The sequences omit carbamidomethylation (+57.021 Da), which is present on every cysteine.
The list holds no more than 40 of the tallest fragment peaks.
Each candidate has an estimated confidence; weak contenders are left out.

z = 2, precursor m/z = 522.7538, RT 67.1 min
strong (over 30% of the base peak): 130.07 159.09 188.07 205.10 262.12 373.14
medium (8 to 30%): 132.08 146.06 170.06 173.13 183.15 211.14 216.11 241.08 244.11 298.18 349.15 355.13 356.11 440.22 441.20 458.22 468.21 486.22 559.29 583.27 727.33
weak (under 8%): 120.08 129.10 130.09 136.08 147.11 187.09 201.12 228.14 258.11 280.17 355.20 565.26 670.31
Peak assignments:
205.10,y1 +W
262.12,y2 +G
349.15,y3 +S
559.29,y5 +PI
258.11,b2 +QE
373.14,b3 +D
486.22,b4 +I
583.27,b5 +P
187.09,y1-H2O
244.11,y2-H2O
241.08,b2-NH3
355.13,b3-H2O
356.11,b3-NH3
468.21,b4-H2O
565.26,b5-H2O
458.22,a4
173.13,int(IS-CO)
183.15,int(IP-CO)
201.12,int(IS)
211.14,int(IP)
280.17,int(PIS-H2O)
298.18,int(PIS)
355.20,int(PISG)
159.09,immonium W
Putative peptide: QEDIPISGW
Assignment confidence: secure
Runners-up: nothing close
Monoisotopic mass: 1043.4924 Da | Mass error: +0.6 ppm | Backbone bonds with an ion: 7 of 8 | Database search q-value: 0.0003 | Protein match: Propionyl-CoA carboxylase alpha chain, mitochondrial (Pcca, Q91ZA3) | Location: 382-390 | Organism: Mus musculus | Termini: one end was not made by the enzyme

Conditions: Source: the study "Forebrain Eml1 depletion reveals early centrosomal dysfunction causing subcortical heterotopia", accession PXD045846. Source species: Mus musculus. Peptides were generated by digestion with trypsin. Peptides were fragmented with HCD and the spectra were recorded on Q Exactive.